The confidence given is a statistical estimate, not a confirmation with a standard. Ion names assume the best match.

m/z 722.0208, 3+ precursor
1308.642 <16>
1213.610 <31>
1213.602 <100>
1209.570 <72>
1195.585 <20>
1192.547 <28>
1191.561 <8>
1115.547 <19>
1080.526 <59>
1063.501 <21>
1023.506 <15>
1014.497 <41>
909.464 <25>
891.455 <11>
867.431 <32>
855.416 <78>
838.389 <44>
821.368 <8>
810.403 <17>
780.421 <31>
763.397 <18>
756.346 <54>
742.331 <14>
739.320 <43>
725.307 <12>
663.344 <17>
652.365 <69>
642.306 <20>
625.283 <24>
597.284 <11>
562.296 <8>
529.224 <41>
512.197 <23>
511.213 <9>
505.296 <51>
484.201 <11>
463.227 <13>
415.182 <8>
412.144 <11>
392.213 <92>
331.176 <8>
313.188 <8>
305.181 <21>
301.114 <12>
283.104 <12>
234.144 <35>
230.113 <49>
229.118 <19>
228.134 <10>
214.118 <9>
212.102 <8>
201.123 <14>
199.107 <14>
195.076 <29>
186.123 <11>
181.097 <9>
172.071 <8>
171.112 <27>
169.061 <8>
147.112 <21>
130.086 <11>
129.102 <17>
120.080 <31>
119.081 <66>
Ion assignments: y(1) 147.112 | y(2) 234.144 | y(3) 305.181 | y(4) 392.213 | y(5) 505.296 | y(6) 652.365 | y(7) 780.421 | y(8) 909.464 | y(9) 1023.506 | y(10) 1080.526 | y(11) 1209.570 | y(12) 1308.642 | b(2) 171.112 | b(4) 415.182 | b(5) 529.224 | b(6) 642.306 | b(7) 756.346 | b(8) 855.416 | y(1)-H2O 129.102 | y(1)-NH3 130.086 | y(7)-NH3 763.397 | y(8)-H2O 891.455 | y(10)-NH3 1063.501 | y(11)-H2O 1191.561 | y(11)-NH3 1192.547 | b(5)-H2O 511.213 | b(5)-NH3 512.197 | b(6)-NH3 625.283 | b(7)-NH3 739.320 | b(8)-NH3 838.389 | GN internal 172.071 | NV-CO internal 186.123 | IS internal 201.123 | NV internal 214.118 | NI internal 228.134 | VE internal 229.118 | EGN-H2O internal 283.104 | EGN internal 301.114 | NVV internal 313.188 | imm(F) 120.080
Best match: LGEDNINVVEGNEQFISASK as its M+1 isotope (confidence 0.90)
Monoisotopic mass: 2162.0491 Da
Matched intensity: 67%
Residues the ladder does not order: L1-G2, E3-D4

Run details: Organism(s): Homo sapiens. The sample: strain: HEK293T; material: cell lysate pulldown; extract: neutravidin affinity pulldown. The enzyme used for digestion was trypsin. The instrument in this experiment was Orbitrap Exploris 480. Where isotope peaks gave a fragment's charge, it was converted to its singly charged m/z.